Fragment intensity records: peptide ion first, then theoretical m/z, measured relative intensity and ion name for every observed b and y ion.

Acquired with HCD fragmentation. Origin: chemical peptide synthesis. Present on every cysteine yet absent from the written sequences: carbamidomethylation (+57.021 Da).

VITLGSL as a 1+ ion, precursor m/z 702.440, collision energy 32
m=132.102 i=9 = y1 / m=213.160 i=59 = b2 / m=219.134 i=17 = y2 / m=276.155 i=25 = y3 / m=314.207 i=100 = b3 / m=389.239 i=15 = y4
m=484.313 i=8 = b5 / m=490.287 i=24 = y5

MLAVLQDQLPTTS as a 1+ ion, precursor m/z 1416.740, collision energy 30
m=245.132 i=36 = b2 / m=316.169 i=99 = b3 / m=405.198 i=82 = y4 / m=415.237 i=100 = b4 / m=518.282 i=24 = y5 / m=528.321 i=67 = b5
m=656.380 i=31 = b6 / m=771.407 i=88 = b7 / m=899.466 i=56 = b8 / m=1012.550 i=53 = b9

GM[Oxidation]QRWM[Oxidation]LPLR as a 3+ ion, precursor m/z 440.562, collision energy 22
m=175.119 i=2 = y1 / m=193.132 i=4 = y3^2+ / m=205.064 i=9 = b2 / m=245.116 i=4 = b4^2+ / m=338.155 i=3 = b5^2+ / m=385.256 i=35 = y3
m=411.673 i=16 = b6^2+ / m=416.231 i=2 = y6^2+ / m=468.215 i=8 = b7^2+ / m=489.224 i=3 = b4 / m=494.281 i=13 = y7^2+ / m=498.340 i=15 = y4
m=558.311 i=100 = y8^2+ / m=645.375 i=4 = y5 / m=675.303 i=2 = b5 / m=822.339 i=4 = b6 / m=831.455 i=3 = y6

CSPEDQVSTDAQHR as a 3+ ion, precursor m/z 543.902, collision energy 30
m=175.119 i=10 = y1 / m=248.070 i=30 = b2 / m=256.140 i=4 = y4^2+ / m=312.178 i=9 = y2 / m=313.654 i=5 = y5^2+ / m=364.178 i=8 = y6^2+
m=407.694 i=12 = y7^2+ / m=440.236 i=10 = y3 / m=457.228 i=4 = y8^2+ / m=474.165 i=3 = b4 / m=511.274 i=23 = y4 / m=578.771 i=11 = y10^2+
m=589.192 i=7 = b5 / m=626.300 i=23 = y5 / m=643.292 i=9 = y11^2+ / m=691.818 i=100 = y12^2+ / m=717.251 i=21 = b6 / m=727.348 i=33 = y6
m=735.334 i=7 = y13^2+ / m=814.380 i=80 = y7 / m=913.449 i=15 = y8 / m=1041.507 i=4 = y9 / m=1156.534 i=8 = y10

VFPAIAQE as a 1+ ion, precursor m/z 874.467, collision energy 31
m=247.144 i=34 = b2 / m=276.119 i=24 = y2 / m=344.197 i=28 = b3 / m=347.156 i=19 = y3 / m=415.234 i=54 = b4 / m=460.240 i=10 = y4
m=528.318 i=22 = b5 / m=599.355 i=18 = b6 / m=628.330 i=100 = y6 / m=775.398 i=7 = y7

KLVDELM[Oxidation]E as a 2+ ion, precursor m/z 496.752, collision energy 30
m=148.060 i=55 = y1 / m=242.186 i=8 = b2 / m=295.096 i=53 = y2 / m=341.255 i=19 = b3 / m=349.708 i=5 = b6^2+ / m=408.180 i=8 = y3
m=423.225 i=6 = b7^2+ / m=585.324 i=40 = b5 / m=652.249 i=2 = y5 / m=698.408 i=100 = b6 / m=845.444 i=19 = b7

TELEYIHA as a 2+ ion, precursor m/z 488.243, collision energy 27
m=227.114 i=51 = y2 / m=231.098 i=74 = b2 / m=340.198 i=13 = y3 / m=344.182 i=6 = b3 / m=503.261 i=18 = y4 / m=632.304 i=35 = y5
m=745.388 i=100 = y6 / m=749.372 i=8 = b6 / m=874.430 i=6 = y7